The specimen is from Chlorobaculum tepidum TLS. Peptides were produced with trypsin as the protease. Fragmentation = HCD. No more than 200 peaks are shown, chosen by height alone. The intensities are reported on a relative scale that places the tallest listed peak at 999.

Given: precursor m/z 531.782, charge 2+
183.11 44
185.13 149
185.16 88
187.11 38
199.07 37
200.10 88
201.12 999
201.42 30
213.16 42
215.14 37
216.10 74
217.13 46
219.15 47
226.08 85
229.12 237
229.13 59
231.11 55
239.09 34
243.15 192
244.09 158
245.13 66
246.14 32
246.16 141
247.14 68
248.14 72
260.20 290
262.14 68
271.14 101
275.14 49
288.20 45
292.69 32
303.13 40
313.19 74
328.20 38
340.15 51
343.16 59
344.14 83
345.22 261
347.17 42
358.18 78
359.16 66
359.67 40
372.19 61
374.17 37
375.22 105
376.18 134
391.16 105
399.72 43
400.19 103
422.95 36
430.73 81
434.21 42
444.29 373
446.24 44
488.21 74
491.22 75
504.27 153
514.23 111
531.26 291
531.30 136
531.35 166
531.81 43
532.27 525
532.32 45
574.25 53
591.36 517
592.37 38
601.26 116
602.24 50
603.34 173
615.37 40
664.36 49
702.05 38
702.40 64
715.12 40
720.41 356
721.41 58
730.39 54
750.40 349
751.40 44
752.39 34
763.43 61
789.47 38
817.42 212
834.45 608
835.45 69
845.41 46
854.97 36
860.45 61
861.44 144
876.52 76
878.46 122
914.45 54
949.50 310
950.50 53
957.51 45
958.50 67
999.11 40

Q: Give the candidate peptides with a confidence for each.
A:
* DLNEFVVAR: 99%

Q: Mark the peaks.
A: 201.12 = a2, 216.10 = int NE-CO, 219.15 = int FV-CO, 226.08 = int NE-H2O, 229.12 = b2, 229.13 = y2-NH3, 244.09 = int NE, 246.16 = y2, 247.14 = int FV, 328.20 = y3-NH3, 343.16 = b3, 345.22 = y3, 391.16 = int NEF, 444.29 = y4, 591.36 = y5, 592.37 = y5 isotope, 601.26 = b5-H2O, 602.24 = b5-NH3, 702.40 = y6-H2O, 720.41 = y6, 721.41 = y6 isotope, 834.45 = y7, 835.45 = y7 isotope
Likely interfering peptide: IAQFVEDLK [z=2] - 185.13 = b2, 260.20 = y2, 313.19 = b3, 375.22 = y3, 504.27 = y4, 603.34 = y5, 750.40 = y6, 878.46 = y7, 949.50 = y8